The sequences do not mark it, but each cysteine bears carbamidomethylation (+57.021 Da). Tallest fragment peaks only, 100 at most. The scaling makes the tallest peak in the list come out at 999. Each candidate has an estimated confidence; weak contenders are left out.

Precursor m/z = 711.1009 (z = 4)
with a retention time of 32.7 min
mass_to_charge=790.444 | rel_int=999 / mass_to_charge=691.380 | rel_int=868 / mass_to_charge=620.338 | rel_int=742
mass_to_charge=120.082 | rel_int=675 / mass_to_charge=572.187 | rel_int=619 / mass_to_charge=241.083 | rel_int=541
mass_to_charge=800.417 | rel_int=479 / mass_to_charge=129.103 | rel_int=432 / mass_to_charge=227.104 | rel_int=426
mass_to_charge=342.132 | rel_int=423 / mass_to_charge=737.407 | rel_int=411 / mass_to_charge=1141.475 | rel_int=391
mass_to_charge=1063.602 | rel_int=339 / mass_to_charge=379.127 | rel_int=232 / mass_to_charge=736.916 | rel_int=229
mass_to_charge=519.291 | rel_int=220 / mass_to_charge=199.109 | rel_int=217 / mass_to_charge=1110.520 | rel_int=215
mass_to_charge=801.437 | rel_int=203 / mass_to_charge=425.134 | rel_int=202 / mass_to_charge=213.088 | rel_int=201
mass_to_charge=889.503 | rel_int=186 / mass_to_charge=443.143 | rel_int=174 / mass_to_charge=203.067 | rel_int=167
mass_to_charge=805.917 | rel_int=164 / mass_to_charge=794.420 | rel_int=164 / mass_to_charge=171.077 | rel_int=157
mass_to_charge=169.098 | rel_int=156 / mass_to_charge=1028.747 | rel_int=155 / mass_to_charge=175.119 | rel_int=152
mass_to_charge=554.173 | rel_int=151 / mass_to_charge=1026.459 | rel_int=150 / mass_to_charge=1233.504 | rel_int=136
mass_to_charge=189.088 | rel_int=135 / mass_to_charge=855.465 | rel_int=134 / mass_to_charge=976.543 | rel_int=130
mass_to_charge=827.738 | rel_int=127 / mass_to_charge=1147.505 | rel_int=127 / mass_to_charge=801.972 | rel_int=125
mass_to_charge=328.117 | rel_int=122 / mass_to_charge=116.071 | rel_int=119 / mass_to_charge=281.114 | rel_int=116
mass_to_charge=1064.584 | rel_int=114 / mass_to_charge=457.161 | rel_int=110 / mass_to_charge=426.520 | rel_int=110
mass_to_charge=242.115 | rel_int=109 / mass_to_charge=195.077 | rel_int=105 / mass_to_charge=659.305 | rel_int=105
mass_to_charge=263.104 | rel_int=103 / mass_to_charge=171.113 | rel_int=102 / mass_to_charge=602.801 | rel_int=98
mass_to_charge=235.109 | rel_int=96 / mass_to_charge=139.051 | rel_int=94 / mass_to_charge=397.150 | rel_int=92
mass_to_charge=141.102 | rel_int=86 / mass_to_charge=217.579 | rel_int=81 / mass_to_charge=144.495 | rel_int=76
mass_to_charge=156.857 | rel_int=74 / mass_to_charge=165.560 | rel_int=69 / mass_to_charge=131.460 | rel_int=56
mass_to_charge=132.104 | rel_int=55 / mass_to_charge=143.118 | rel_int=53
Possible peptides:
1) (pyro)-QESDPEDDDVKKPALQSSVVATSKER, probability 90%
Calculated monoisotopic mass: 2840.3676 Da | Precursor mass error: +2.4 ppm | Backbone bonds with an ion: 11 of 25 | Taxon: Homo sapiens
What each peak is: {"y(7)": 790.444, "y(6)": 691.380, "y(5)": 620.338, "int PEDDD": 572.187, "b(2)": 241.083, "y(22)(3+)": 800.417, "int DPE": 342.132, "y(14)(2+)": 736.916, "y(4)": 519.291, "b(4)-H2O": 425.134, "a(2)": 213.088, "y(8)": 889.503, "b(4)": 443.143, "y(1)": 175.119, "y(9)": 976.543, "b(3)": 328.117, "int DPED": 457.161}

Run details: Sample organism: Homo sapiens. The protease used was trypsin. Fragmentation was carried out by HCD.